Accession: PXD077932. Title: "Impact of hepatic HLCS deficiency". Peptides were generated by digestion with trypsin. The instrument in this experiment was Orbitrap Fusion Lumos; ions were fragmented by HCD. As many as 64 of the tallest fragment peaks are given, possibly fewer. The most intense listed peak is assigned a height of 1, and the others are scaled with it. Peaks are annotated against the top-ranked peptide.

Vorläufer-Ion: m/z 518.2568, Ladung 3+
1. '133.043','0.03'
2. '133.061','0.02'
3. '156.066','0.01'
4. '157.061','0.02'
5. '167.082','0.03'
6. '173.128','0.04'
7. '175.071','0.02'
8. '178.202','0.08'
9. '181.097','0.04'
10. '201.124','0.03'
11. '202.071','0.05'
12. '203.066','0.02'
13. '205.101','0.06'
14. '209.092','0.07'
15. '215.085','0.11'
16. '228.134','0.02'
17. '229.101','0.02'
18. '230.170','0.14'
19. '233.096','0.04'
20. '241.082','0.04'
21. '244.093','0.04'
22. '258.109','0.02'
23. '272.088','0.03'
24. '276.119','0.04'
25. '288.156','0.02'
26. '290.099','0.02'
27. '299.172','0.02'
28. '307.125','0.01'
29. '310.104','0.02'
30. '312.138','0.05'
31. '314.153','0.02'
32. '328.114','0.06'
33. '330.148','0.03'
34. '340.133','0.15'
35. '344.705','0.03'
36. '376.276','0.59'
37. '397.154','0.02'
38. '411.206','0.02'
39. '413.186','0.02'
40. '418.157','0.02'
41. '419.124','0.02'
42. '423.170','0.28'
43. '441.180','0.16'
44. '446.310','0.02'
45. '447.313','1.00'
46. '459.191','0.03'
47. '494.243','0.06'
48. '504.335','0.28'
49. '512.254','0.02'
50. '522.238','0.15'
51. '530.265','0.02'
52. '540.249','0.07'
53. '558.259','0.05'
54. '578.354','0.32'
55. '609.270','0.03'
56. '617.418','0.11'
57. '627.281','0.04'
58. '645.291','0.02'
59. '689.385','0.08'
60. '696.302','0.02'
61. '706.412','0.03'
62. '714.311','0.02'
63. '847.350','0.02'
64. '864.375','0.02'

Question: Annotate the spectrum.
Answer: 376.276: y1 +K(tmt), 447.313: y2 +A, 578.354: y3 +M, 706.412: y4 +Q, 459.191: b4, 558.259: b5 +V, 645.291: b6 +S, 847.350: b8 +SD, 689.385: y4-NH3, 209.092: b2-H2O, 340.133: b3-H2O, 441.180: b4-H2O, 540.249: b5-H2O, 627.281: b6-H2O, 714.311: b7-H2O, 330.148: a3, 530.265: a5, 512.254: parent-H2O 3+, 157.061: SS-H2O internal, 173.128: TV-CO internal, 175.071: SS internal, 201.124: TV internal, 203.066: SD internal, 205.101: MT-CO internal, 215.085: MT-H2O internal, 229.101: PM internal, 233.096: MT internal, 244.093: DQ internal, 272.088: SSD-H2O internal, 288.156: TVS internal, 290.099: SSD internal, 418.157: SSDQ internal, 230.170: tag ion

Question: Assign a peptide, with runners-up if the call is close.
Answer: EPMTVSSDQMAK(tmt)
Estimated probability: 99%

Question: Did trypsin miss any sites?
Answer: No site was missed.

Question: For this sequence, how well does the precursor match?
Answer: Calculated m/z 518.2565 implies an error of +0.6 ppm.

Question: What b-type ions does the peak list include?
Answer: b4, b5, b6 and b8.

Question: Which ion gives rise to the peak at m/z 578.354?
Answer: Peak m/z 578.354 -> y3: the last 3 residues (MAK), charge 1+.